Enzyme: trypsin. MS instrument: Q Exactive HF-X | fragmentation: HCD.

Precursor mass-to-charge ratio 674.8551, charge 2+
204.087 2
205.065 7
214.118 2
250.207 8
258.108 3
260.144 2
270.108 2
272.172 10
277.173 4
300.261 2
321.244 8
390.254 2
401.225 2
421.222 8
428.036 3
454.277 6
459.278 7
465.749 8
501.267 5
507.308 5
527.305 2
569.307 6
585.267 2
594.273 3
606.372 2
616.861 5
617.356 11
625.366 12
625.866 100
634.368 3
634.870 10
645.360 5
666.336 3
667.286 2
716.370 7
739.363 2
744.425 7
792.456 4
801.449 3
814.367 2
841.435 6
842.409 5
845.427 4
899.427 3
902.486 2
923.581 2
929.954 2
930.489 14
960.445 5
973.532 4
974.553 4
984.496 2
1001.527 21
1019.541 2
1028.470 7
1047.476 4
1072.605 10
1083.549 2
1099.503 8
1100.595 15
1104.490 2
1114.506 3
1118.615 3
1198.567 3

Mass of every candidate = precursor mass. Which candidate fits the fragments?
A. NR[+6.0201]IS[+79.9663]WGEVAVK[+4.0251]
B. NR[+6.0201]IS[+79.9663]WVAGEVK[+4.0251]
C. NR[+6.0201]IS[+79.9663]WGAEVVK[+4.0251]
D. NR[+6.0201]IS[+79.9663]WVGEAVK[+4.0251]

Final answer: D, NR[+6.0201]IS[+79.9663]WVGEAVK[+4.0251]. Matched fragment ions of the b and y series: 9 for A, 9 for B, 7 for C and 12 for D.

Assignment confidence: 99%
Labelled peaks: parent-98^2 (625.866) | b9-98 (1001.527) | b10-98 (1100.595) | b8-98 (930.489) | b8-98^2 (465.749) | b9 (1099.503) | y2 (250.207) | y3 (321.244) | b6-98 (744.425) | b4-98 (459.278) | b8 (1028.470) | b9-98^2 (501.267) | y5 (507.308) | b6 (842.409) | b5-98 (645.360) | y9-98 (974.553) | b2 (277.173) | y7 (792.456) | b7-98 (801.449) | b7 (899.427) | b10 (1198.567) | parent-17^2 (666.336) | int(GEA) (258.108) | b2-17 (260.144) | b7-98^2 (401.225) | b3 (390.254) | y6 (606.372)